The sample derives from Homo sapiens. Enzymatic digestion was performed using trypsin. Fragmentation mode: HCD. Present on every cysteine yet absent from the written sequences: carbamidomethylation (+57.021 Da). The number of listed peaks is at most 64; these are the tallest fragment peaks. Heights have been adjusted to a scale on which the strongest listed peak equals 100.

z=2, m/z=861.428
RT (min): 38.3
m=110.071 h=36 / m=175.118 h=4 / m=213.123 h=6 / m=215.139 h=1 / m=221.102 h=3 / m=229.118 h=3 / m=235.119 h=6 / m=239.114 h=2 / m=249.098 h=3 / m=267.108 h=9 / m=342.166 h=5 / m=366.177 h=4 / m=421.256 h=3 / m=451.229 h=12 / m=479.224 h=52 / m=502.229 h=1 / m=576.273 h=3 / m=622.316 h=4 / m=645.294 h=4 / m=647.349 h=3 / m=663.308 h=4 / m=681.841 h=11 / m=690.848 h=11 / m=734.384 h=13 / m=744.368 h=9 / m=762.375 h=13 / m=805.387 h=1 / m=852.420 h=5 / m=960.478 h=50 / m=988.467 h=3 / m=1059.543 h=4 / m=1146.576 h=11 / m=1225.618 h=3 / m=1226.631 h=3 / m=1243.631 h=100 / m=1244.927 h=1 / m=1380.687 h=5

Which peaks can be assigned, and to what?
175.118 y1 +R, 421.256 y3 +FV, 647.349 y5 +PE, 734.384 y6 +S, 960.478 y8 +PE, 1059.543 y9 +V, 1146.576 y10 +S, 1243.631 y11 +P, 622.316 y11 2+, 1380.687 y12 +H, 690.848 y12 2+, 213.123 b2 +(ac)-AV, 342.166 b3 +E, 479.224 b4 +H, 576.273 b5 +P, 663.308 b6 +S, 762.375 b7 +V, 988.467 b9 +PE, 1225.618 y11-H2O, 681.841 y12-H2O 2+, 645.294 b6-H2O, 744.368 b7-H2O, 451.229 a4, 852.420 precursor-H2O 2+, 229.118 int(VE), 235.119 int(HP), 239.114 int(EH-CO), 249.098 int(EH-H2O), 267.108 int(EH), 366.177 int(VEH), 110.071 Imm-H, 1226.631 y11-H2O isotope

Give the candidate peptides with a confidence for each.
1) (ac)-AVEHPSVPESPEFVR: 99%

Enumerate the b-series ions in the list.
b2, b3, b4, b5, b6, b7 and b9.

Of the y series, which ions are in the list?
y1, y3, y5, y6, y8, y9, y10, y11 and y12.

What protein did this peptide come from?
StAR-related lipid transfer protein 7, mitochondrial (STARD7, Q9NQZ5), residues 249 to 263.

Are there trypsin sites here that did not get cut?
Zero missed sites.